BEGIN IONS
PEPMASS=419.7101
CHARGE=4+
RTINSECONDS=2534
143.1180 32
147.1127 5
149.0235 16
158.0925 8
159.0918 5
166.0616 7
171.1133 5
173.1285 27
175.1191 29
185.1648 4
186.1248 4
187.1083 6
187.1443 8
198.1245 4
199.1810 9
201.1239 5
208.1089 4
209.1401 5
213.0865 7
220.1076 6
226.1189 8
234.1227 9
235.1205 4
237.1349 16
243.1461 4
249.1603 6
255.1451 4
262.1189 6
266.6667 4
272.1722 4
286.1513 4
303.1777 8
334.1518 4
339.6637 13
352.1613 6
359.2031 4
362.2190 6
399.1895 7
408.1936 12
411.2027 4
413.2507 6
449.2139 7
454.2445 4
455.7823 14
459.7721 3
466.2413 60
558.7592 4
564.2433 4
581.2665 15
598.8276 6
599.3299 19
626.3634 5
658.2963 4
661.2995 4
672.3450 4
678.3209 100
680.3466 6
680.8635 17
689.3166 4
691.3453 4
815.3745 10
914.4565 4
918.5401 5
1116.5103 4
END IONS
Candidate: AVKNFSDVHPDYGAR - very high, 99%
PTMs: none; Formula: C74H110N22O23; Intensity explained: 62%; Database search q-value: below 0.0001
Explained peaks: 678.3209: y6, 466.2413: y4, 143.1180: a2, 175.1191: y1, 237.1349: internal VH, 581.2665: y5, 339.6637: y6²⁺, 408.1936: y7²⁺, 815.3745: y7, 234.1227: internal NF-CO, 303.1777: y3, 158.0925: y1-NH3, 213.0865: internal PD, 399.1895: y7-H2O²⁺, 449.2139: y4-NH3, 352.1613: internal DVH, 413.2507: b4, 262.1189: internal NF, 171.1133: b2, 209.1401: internal VH-CO, 661.2995: y6-NH3, 286.1513: y3-NH3, 198.1245: b4-H2O²⁺, 235.1205: internal HP, 1116.5103: y10, 689.3166: y12²⁺, 914.4565: y8, 558.7592: y10²⁺, 243.1461: internal KN, 564.2433: y5-NH3

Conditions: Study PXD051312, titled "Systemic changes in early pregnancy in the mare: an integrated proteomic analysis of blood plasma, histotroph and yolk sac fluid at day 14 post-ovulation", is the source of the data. Sample source (organism): Equus caballus. Plasma lysed in Na2CO3 with inhibitors, sonicated, urea/thiourea denatured, reduced (DTT), alkylated (iodoacetamide), Lys-C/trypsin digested, lipids precipitated with formic acid, desalted; processed in batches of 12; LC-MS/MS on Orbitrap (Exactive Plus / Exploris 480). The sample was digested using trypsin. The method of fragmentation was HCD.